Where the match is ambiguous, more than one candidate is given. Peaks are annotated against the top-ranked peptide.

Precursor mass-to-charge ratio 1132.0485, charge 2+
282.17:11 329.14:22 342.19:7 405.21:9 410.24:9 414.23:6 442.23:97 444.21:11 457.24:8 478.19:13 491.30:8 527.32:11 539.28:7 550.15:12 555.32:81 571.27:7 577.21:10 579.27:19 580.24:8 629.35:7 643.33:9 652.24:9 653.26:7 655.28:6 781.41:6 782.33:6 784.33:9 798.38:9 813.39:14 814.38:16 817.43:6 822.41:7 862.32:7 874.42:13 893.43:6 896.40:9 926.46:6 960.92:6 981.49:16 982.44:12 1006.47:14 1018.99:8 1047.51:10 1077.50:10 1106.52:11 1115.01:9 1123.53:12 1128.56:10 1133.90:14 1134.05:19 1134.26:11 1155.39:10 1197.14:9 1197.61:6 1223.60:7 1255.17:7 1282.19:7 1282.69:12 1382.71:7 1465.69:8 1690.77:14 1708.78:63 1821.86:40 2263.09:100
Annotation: 405.21 [y3], 579.27 [y5], 813.39 [y7], 926.46 [y8], 1708.78 [y15], 1821.86 [y16], 442.23 [b4], 555.32 [b5], 781.41 [b7], 981.49 [b9], 1223.60 [b11], 1690.77 [y15-H2O], 893.43 [b8-NH3], 527.32 [a5], 1123.53 [prec-NH3++], 2263.09 [prec]
First choice: INVDIPEEANQNLSFSSTER
Estimated confidence: 0.90
Lower-ranked matches: n/a
Molecular formula: C95H151N27O37; Calculated mass: 2262.0764 Da; Mass error: +2.7 ppm; Explained intensity: 52%; Cleavages seen: 9 of 19; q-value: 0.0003; Protein match: Leucine-rich repeat-containing protein 40 (Lrrc40, Q9CRC8); Protein positions: 58-77; Precursor neutral mass: 2262.082 Da; Order not fixed by the main ion series: I1-D4, P6-E7, E8-A9, N10-Q11, S14-F15, T18-R20

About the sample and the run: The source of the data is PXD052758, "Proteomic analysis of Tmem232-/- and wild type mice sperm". The sample comes from Mus musculus. Sample conditions: material: sperm from caudal epididymis; time: 8 weeks old; multiplexed genotypes: Tmem232 knockout and wild type. The sample was digested using trypsin. Acquisition was done on timsTOF Pro. These are deconvoluted peaks, so an ion of higher charge, the precursor included, can appear at its 1+ m/z.